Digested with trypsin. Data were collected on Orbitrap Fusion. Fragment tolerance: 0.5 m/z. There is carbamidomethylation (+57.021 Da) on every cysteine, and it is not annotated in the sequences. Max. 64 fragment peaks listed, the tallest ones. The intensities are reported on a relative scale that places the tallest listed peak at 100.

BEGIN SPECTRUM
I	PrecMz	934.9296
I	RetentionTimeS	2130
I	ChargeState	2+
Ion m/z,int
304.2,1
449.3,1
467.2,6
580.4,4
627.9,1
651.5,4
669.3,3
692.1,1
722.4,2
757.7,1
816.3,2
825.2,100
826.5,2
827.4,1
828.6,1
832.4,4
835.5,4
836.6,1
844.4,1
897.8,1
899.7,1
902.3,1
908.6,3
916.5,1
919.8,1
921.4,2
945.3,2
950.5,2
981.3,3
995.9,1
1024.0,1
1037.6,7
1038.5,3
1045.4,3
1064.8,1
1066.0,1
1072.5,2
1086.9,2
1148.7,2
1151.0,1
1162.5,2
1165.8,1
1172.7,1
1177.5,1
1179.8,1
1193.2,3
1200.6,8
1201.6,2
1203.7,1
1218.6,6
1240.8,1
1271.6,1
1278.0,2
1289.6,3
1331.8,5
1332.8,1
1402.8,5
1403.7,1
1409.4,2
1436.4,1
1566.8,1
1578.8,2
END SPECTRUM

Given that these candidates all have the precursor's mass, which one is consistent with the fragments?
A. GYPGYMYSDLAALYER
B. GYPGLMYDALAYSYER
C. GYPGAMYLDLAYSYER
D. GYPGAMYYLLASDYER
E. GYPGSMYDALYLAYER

Which one? A, GYPGYMYSDLAALYER. Matched fragment ions of the b and y series: 17 for A, 5 for B, 4 for C, 6 for D and 7 for E.

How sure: 0.99
Annotated peaks: 467.2 [y3], 580.4 [y4], 651.5 [y5], 669.3 [b6], 825.2 [y14(2+)], 832.4 [b7], 835.5 [y7], 836.6 [y7 iso1], 1037.6 [y9], 1038.5 [y9 iso1], 1218.6 [b11], 1289.6 [b12], 1331.8 [y11], 1332.8 [y11 iso1], 1402.8 [b13], 1403.7 [b13 iso1]